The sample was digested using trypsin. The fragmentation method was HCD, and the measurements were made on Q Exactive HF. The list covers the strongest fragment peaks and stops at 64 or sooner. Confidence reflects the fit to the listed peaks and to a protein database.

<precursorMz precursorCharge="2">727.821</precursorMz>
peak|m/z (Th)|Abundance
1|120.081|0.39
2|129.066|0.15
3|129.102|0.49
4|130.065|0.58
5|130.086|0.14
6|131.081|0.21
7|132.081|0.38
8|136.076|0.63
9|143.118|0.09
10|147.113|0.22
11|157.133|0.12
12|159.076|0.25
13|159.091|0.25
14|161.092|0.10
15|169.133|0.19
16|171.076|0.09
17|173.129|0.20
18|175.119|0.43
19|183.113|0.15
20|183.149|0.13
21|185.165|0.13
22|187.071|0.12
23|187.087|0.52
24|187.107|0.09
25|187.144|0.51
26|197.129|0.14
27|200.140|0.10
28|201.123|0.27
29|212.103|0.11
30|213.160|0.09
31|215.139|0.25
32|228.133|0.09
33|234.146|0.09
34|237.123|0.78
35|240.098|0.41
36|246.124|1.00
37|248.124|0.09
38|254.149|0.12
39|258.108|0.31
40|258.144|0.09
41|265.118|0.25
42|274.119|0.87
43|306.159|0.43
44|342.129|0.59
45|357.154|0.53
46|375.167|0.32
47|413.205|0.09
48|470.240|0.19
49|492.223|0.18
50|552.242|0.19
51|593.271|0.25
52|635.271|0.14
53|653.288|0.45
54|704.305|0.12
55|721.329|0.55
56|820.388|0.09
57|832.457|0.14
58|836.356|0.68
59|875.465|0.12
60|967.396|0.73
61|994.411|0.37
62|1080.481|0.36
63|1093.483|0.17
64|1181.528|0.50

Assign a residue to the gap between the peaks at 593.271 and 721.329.
The gap comes to 128.058. The residue that fits is glutamine (Q), residue mass 128.059.

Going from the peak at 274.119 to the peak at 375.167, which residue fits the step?
A gap of 101.048 fits threonine (T), residue mass 101.048.

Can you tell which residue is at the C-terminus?
Arginine (R)

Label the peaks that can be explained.
175.12 y1, 306.16 y2, 492.22 y4, 593.27 y5, 721.33 y6, 836.36 y7, 967.40 y8, 1080.48 y9, 1181.53 y10, 274.12 b2, 375.17 b3, 704.31 y6-NH3, 357.15 b3-H2O, 470.24 b4-H2O, 246.12 a2, 159.09 imm W

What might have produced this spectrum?
SWTLMDQTGEMR
Est. probability: 0.99

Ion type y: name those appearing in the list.
y1, y2, y4, y5, y6, y7, y8, y9 and y10.